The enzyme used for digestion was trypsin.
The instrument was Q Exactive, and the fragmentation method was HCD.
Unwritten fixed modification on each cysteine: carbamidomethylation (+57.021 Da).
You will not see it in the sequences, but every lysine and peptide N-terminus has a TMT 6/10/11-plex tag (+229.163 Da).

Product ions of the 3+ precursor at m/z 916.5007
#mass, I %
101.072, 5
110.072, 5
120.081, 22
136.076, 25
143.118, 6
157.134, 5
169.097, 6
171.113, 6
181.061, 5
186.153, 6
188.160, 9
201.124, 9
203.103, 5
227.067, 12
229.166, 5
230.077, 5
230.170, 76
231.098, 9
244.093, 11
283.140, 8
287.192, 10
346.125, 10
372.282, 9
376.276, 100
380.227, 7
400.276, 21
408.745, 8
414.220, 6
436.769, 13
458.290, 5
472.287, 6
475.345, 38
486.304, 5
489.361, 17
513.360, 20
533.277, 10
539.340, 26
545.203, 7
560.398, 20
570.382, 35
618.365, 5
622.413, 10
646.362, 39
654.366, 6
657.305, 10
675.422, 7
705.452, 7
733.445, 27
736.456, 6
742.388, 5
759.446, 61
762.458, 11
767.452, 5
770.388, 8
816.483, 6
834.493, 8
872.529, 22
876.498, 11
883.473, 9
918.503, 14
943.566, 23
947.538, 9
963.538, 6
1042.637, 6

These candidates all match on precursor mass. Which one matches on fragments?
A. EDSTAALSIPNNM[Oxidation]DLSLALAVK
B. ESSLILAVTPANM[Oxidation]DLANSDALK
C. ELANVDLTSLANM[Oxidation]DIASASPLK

ESSLILAVTPANM[Oxidation]DLANSDALK, option B. Count of matched b and y ions: 2 for A, 13 for B and 2 for C.

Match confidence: very strong
Labelled peaks: 376.276 (y1+) | 230.170 (intact tag) | 759.446 (b5+) | 646.362 (b4+) | 943.566 (b7+) | 872.529 (b6+) | 560.398 (y3+) | 489.361 (y2+) | 876.498 (y6+) | 762.458 (y5+) | 533.277 (b3+) | 947.538 (y7+) | 283.140 (PAN internal) | 545.203 (PANM[Oxidation]D internal) | 675.422 (y4+) | 1042.637 (b8+) | 618.365 (a4+)